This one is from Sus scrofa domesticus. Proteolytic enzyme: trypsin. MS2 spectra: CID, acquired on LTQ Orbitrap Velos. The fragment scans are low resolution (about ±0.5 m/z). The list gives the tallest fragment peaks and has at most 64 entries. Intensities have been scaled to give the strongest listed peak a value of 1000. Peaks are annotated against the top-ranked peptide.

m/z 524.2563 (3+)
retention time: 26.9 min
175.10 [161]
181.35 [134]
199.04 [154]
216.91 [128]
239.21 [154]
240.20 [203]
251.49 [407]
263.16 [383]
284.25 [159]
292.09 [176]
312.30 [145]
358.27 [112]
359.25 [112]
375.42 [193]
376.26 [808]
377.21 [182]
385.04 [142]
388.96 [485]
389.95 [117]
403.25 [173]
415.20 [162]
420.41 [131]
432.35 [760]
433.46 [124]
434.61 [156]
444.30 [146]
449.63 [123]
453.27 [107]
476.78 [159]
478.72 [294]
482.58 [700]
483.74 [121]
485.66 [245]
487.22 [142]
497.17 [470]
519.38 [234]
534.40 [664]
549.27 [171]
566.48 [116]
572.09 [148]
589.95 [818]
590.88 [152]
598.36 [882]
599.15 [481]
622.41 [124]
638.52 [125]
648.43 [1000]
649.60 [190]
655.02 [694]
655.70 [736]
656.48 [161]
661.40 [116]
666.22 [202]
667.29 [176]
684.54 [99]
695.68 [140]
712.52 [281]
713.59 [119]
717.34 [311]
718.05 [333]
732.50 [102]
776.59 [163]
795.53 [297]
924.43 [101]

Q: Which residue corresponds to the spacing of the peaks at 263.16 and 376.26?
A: Here the gap is 113.10, a match for leucine or isoleucine (L/I) with its residue mass of 113.08.

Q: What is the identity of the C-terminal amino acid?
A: Arginine [R].

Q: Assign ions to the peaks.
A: 175.10 (y1), 216.91 (y4++), 263.16 (b2), 358.27 (b3-H2O or y3-NH3), 375.42 (y3), 376.26 (b3), 377.21 (b3 isotope), 388.96 (y7++), 432.35 (y4), 433.46 (y4 isotope), 519.38 (y5), 534.40 (y9++), 598.36 (y10++), 648.43 (y6), 649.60 (y6 isotope), 655.02 (y11++), 712.52 (y12++), 776.59 (y7)

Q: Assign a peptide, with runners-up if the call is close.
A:
1) M[+15.9949]DLQYQKESGSLR (firm)

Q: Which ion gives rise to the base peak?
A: Identity of m/z 648.43: y6 - the last 6 residues (ESGSLR), charge 1+.